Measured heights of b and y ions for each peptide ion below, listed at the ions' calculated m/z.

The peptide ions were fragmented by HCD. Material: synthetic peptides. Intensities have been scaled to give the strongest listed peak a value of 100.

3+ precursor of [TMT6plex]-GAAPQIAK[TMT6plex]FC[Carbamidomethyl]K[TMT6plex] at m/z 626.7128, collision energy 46
120.081 / 3 (Imm-F)
287.192 / 39 (b1)
358.229 / 90 (b2)
376.276 / 33 (y1)
429.266 / 100 (b3)
520.820 / 3 (y4++)
526.319 / 5 (b4)
536.306 / 32 (y2)
556.339 / 3 (y5++)
598.382 / 4 (b8++)
612.881 / 3 (y6++)
654.377 / 53 (b5)
676.910 / 2 (y7++)
683.375 / 39 (y3)
725.436 / 8 (y8++)
767.461 / 26 (b6)
838.498 / 18 (b7)
1040.633 / 11 (y4)
1111.670 / 8 (y5)
1449.865 / 2 (y8)

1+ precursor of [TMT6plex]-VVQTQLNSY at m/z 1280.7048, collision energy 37
269.113 / 1 (y2)
329.239 / 100 (b1)
383.156 / 1 (y3)
428.307 / 71 (b2)
556.366 / 73 (b3)
657.413 / 38 (b4)
785.472 / 49 (b5)
898.556 / 13 (b6)
1012.599 / 9 (b7)
1099.631 / 2 (b8)

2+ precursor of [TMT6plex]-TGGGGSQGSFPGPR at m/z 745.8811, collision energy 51
175.119 / 71 (y1)
272.172 / 33 (y2)
329.193 / 12 (y3)
331.218 / 57 (b1)
388.239 / 36 (b2)
426.246 / 100 (y4)
445.261 / 48 (b3)
502.282 / 57 (b4)
559.304 / 90 (b5)
573.314 / 14 (y5)
646.336 / 57 (b6)
660.346 / 5 (y6)
717.368 / 10 (y7)
774.394 / 38 (b7)
831.416 / 38 (b8)
845.426 / 5 (y8)
918.448 / 14 (b9)
1103.523 / 2 (y12)
1160.544 / 2 (y13)

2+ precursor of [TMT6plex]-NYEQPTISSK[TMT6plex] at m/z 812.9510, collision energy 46
344.213 / 100 (b1)
376.276 / 22 (y1)
463.308 / 19 (y2)
507.276 / 42 (b2)
550.340 / 29 (y3)
636.319 / 58 (b3)
663.424 / 9 (y4)
764.378 / 20 (b4)
861.524 / 11 (y6)
962.478 / 3 (b6)

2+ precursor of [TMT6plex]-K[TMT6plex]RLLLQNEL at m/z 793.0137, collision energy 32
375.187 / 3 (y3)
485.352 / 17 (b4++)
503.246 / 4 (y4)
541.894 / 23 (b5++)
587.428 / 7 (b1)
605.924 / 34 (b6++)
616.330 / 3 (y5)
662.945 / 36 (b7++)
727.466 / 100 (b8++)
743.529 / 5 (b2)
856.613 / 2 (b3)
969.697 / 4 (b4)
998.599 / 3 (y8)
1082.781 / 4 (b5)
1210.840 / 3 (b6)

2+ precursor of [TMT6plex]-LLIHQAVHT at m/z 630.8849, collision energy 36
257.124 / 56 (y2)
343.254 / 20 (b1)
353.744 / 28 (b4++)
356.193 / 5 (y3)
417.774 / 100 (b5++)
427.230 / 4 (y4)
453.292 / 91 (b6++)
456.338 / 55 (b2)
502.826 / 15 (b7++)
555.289 / 2 (y5)
569.422 / 88 (b3)
571.356 / 8 (b8++)
692.347 / 4 (y6)
706.481 / 68 (b4)
834.540 / 53 (b5)
905.577 / 68 (b6)
918.516 / 1 (y8)
1004.645 / 34 (b7)

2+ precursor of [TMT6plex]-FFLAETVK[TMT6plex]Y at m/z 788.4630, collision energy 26
377.239 / 33 (b1)
524.307 / 29 (b2)
539.339 / 28 (y2)
637.391 / 45 (b3)
638.407 / 17 (y3)
697.926 / 100 (b8++)
708.428 / 24 (b4)
739.455 / 36 (y4)
837.471 / 36 (b5)
868.498 / 31 (y5)
938.518 / 18 (b6)
939.535 / 56 (y6)
1037.587 / 20 (b7)
1052.619 / 27 (y7)
1199.687 / 47 (y8)

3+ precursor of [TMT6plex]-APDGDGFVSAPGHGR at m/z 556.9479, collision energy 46
175.119 / 36 (y1)
185.103 / 7 (y3++)
213.614 / 2 (y4++)
232.140 / 14 (y2)
262.140 / 24 (y5++)
297.659 / 2 (y6++)
301.207 / 80 (b1)
369.199 / 9 (y3)
398.260 / 3 (b2)
426.221 / 26 (y4)
464.243 / 3 (y9++)
513.287 / 44 (b3)
523.274 / 75 (y5)
570.308 / 23 (b4)
594.311 / 16 (y6)
681.343 / 61 (y7)
685.335 / 55 (b5)
742.357 / 100 (b6)
780.411 / 16 (y8)
889.425 / 21 (b7)